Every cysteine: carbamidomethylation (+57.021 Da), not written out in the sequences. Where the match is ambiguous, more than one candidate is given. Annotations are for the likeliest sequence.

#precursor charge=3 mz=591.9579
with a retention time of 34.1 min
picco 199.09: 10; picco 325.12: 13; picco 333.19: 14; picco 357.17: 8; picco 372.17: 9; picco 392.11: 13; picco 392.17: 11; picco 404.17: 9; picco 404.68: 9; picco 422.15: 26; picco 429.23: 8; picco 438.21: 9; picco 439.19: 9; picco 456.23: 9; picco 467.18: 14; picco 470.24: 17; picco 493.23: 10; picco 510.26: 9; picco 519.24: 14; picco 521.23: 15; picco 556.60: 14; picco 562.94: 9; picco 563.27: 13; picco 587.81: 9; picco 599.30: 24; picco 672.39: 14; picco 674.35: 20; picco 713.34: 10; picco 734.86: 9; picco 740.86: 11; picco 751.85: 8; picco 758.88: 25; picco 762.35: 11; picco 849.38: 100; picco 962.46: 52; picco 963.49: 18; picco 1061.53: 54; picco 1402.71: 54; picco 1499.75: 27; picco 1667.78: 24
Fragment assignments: 333.19 -> y3+; 470.24 -> y4+; 599.30 -> y5+; 762.35 -> y6+; 849.38 -> y7+; 962.46 -> y8+; 1061.53 -> y9+; 587.81 -> y10++; 1402.71 -> y13+; 758.88 -> y14++; 372.17 -> b3+; 713.34 -> b7+; 1499.75 -> y14-NH3+; 493.23 -> internal ISYE
Suggested sequence: AWNGGNLVISYEHSAR
Certainty: 99%
Modified residues: none | Precursor error: -4.3 ppm | Share of listed intensity explained: 56% | Backbone bonds with an ion: 10 of 15 | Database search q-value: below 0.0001 | Species: Caulobacter vibrioides | Measured neutral mass: 1772.852 Da

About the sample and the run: The sample was obtained from Caulobacter vibrioides NA1000. Conditions of this sample: strain: NA1000; material: whole cells. Proteolysis was carried out with trypsin. Measured on timsTOF Pro.